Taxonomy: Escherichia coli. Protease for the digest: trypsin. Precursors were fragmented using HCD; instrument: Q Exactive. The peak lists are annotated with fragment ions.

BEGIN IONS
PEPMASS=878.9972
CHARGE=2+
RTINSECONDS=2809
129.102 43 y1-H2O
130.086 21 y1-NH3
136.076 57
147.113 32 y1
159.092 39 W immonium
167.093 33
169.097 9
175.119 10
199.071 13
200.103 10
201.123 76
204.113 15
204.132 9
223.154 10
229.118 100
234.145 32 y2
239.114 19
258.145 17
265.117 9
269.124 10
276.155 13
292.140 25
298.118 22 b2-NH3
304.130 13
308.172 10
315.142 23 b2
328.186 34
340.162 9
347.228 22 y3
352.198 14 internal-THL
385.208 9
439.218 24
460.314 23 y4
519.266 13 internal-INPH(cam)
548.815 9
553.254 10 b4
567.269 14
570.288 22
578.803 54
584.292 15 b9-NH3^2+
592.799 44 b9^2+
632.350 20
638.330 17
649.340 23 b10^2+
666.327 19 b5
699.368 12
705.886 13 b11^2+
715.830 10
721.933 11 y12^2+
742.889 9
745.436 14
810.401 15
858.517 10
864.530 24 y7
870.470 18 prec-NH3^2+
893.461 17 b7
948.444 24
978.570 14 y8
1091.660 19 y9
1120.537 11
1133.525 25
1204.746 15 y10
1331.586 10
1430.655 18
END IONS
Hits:
1) WQTHLINPH(cam)IILSK 0.75
Measured neutral mass: 1755.980 Da